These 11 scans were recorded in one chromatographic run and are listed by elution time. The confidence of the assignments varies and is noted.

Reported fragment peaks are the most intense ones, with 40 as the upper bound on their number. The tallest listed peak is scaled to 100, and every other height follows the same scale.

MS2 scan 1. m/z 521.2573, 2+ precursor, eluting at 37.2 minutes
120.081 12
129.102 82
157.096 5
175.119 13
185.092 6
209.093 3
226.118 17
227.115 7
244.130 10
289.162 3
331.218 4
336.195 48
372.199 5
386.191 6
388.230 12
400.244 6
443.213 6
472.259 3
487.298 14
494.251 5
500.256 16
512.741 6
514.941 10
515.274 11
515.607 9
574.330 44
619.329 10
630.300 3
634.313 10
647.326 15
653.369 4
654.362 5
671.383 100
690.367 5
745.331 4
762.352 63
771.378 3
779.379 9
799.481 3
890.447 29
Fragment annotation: y1 +R = 175.119; y6 = 634.313; y7 +H = 771.378; y7^2+ = 386.191; y8^2+ +N = 443.213; b2 +GV = 157.096; y4-18 = 472.259; b7-18 = 647.326; a2 = 129.102; precursor-17^2+ = 512.741
Peptide call: GVNHGSLSDR (leaning, 65%)

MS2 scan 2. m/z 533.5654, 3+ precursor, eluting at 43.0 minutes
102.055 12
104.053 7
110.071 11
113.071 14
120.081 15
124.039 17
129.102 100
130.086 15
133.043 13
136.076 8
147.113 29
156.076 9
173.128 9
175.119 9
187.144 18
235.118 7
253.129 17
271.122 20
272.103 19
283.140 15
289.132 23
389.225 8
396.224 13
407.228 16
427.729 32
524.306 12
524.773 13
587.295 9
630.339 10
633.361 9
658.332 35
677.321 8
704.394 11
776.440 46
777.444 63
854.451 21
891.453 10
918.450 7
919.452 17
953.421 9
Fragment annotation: none made
Peptide call: none found

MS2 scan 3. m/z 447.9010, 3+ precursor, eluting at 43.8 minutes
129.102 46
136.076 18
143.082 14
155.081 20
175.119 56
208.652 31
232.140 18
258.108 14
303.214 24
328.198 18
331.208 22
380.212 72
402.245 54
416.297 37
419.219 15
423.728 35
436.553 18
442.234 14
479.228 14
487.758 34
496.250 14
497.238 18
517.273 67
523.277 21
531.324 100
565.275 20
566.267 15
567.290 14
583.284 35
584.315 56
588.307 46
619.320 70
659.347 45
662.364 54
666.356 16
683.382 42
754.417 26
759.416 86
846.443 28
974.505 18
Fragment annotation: y1 +R = 175.119; y2 +K = 303.214; y3 +I = 416.297; y3^2+ = 208.652; y4 +D = 531.324; y5 +M = 662.364; y6 +P = 759.416; y6^2+ = 380.212; y7 +S = 846.443; y7^2+ = 423.728; y9 +GA = 974.505; y9^2+ = 487.758; y10^2+ +A = 523.277; b6 = 496.250; b7 +S = 583.284; b6-17 = 479.228; b7-18 = 565.275; int(T[Dehydrated]A) = 155.081
Peptide call: NVT[Dehydrated]AGASPMDIKR (fairly confident, 85%)
Molecular formula: C56H96N18O18S
Residues the ladder does not order: N1-T3, G5-A6

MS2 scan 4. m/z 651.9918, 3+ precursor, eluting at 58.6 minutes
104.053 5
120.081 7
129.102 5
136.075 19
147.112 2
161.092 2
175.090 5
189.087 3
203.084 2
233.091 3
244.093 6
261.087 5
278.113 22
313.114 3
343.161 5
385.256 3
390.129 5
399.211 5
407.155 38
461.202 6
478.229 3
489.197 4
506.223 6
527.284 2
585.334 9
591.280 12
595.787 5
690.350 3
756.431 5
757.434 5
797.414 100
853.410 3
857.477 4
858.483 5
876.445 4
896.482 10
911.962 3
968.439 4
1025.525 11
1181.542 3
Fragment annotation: y1 +K = 147.112; y11 = 1181.542; y11^2+ = 591.280; y16^2+ = 876.445; y17^2+ +A = 911.962; b2 +MA = 203.084; y1-18 = 129.102; b4-18 = 399.211; a2 = 175.090; immonium M = 104.053; immonium Y = 136.075
Peptide call: MATIDKLTND[Dehydrated]GTYSNLSK (doubtful, 5%); MATIDKLT[Dehydrated]NDGTYSNLSK (doubtful, 5%); MATIDKLTNDGT[Dehydrated]YSNLSK (doubtful, 5%); MATIDKLTNDGTYS[Dehydrated]NLSK (doubtful, 5%)

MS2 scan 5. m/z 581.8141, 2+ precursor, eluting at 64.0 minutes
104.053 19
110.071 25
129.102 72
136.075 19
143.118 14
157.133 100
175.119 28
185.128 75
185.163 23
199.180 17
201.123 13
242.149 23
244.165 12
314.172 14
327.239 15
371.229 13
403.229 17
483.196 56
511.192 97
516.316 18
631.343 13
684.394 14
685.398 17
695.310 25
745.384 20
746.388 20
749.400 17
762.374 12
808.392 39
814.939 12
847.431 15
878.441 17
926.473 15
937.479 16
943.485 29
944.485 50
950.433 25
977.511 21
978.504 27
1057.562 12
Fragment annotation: y1 +R = 175.119; y6 = 695.310; y7 +L = 808.392; y9 +GI = 978.504; b2 +LA = 185.128; b3 +G = 242.149; a2 = 157.133; immonium Y = 136.075
Peptide call: LAGILANN[Deamidated]GYR (leaning, 80%); LAGILAN[Deamidated]NGYR (doubtful, 15%)

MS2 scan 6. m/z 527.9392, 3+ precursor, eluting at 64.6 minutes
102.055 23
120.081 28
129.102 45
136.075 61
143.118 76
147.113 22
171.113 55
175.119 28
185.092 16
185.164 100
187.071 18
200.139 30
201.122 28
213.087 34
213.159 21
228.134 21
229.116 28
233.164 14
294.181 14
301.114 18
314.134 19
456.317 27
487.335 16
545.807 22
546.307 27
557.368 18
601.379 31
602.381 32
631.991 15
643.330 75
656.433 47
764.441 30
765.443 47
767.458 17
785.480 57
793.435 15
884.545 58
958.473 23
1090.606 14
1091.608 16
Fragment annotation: y1 +R = 175.119; y5 = 643.330; y8 +SEV = 958.473; b4 = 301.114; immonium E = 102.055; immonium F = 120.081
Peptide call: GGGEILPSEVPHFSR (leaning, 65%)

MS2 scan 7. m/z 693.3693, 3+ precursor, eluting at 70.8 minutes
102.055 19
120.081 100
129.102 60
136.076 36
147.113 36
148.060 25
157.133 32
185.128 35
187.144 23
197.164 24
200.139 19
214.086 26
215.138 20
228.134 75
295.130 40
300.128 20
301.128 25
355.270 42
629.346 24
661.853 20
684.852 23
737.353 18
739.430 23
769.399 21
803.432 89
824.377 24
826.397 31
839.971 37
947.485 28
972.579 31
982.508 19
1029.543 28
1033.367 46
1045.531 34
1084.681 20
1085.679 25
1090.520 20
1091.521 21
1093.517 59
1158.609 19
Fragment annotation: y1 +K = 147.113; y18^2+ = 982.508; b2 +IA = 185.128; y1-18 = 129.102; a2 = 157.133; immonium E = 102.055; immonium F = 120.081
Peptide call: IAAGEVTEVNAM[Oxidation]TRPFLNK as its M+1 isotope (doubtful, 15%); IAAGEVTEVNAM[Oxidation]TRPFLN[Deamidated]K (doubtful, 15%)

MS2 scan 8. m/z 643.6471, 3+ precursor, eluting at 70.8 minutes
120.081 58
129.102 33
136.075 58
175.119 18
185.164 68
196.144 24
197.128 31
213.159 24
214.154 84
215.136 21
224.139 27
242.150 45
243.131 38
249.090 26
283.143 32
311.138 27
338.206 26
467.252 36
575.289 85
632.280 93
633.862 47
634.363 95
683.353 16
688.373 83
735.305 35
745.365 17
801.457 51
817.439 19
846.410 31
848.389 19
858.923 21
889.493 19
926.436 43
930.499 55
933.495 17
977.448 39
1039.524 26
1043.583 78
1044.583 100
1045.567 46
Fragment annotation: y1 +R = 175.119; y6 = 735.305; y7 +I = 848.389; immonium F = 120.081; immonium Y = 136.075
Peptide call: FGGIDKEGIYIDENAMR as its M+1 isotope (tentative, 60%)

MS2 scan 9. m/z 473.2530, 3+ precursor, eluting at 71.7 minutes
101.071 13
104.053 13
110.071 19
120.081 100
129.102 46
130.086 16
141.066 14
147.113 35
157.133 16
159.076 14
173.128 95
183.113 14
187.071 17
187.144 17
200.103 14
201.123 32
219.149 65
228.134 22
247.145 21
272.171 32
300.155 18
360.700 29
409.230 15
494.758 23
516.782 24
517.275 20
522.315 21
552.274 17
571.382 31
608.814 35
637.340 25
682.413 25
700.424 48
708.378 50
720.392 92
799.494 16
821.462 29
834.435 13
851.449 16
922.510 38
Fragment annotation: y1 +K = 147.113; y7 = 851.449; y8^2+ +H = 494.758; y9^2+ +D = 552.274; y10^2+ +I = 608.814; b2 +SL = 201.123; y1-18 = 129.102; y1-17 = 130.086; b2-18 = 183.113; a2 = 173.128; immonium H = 110.071
Peptide call: SLIDHAYEEVLK as its M+1 isotope (confident, 99%)
Molecular formula: C64H101N15O21
Residues the ladder does not order: S1-L2, A6-L11

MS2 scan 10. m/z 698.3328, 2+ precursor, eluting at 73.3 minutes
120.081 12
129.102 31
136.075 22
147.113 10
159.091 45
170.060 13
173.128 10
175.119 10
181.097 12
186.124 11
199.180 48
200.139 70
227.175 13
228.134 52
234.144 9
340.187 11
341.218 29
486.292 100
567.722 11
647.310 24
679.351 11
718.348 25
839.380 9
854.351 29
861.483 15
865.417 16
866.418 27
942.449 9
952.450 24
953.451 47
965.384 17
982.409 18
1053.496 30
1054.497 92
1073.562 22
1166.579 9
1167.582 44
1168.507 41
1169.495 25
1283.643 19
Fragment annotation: y1 +K = 147.113; y2 +S = 234.144; y7 = 854.351; y8 +Q = 982.409; b2 +LI = 227.175; y1-18 = 129.102; y8-17 = 965.384; a2 = 199.180; immonium F = 120.081; immonium W = 159.091
Peptide call: LIWQDEFNDSK as its M+1 isotope (fairly confident, 90%)
Molecular formula: C63H91N15O21
Residues the ladder does not order: D5-D9

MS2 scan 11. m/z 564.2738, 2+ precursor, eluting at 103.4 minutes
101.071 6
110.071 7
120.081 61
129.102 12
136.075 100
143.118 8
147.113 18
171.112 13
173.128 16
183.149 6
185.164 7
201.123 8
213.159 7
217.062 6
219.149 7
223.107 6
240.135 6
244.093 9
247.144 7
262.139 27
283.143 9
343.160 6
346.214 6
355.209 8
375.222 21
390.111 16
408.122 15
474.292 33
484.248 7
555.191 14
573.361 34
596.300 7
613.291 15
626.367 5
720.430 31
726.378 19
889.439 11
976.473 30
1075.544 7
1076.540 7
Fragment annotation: y1 +K = 147.113; y2 +D = 262.139; y3 +I = 375.222; y4 +V = 474.292; y5 +V = 573.361; y6 +F = 720.430; b3 +C[Pyro-carbamidomethyl]TY = 408.122; b4 +F = 555.191; y1-18 = 129.102; b3-18 = 390.111; a2 = 217.062; int(VI-28) = 185.164; int(VI) = 213.159; int(FV-28) = 219.149; int(FV) = 247.144; int(FVV) = 346.214; immonium F = 120.081; immonium Y = 136.075
Peptide call: C[Pyro-carbamidomethyl]TYFVVIDK (leaning, 70%)

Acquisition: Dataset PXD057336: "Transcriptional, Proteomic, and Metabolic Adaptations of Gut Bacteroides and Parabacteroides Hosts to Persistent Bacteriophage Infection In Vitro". The protein sample was treated with trypsin for digestion. Data were collected with HCD fragmentation on Orbitrap Exploris 480.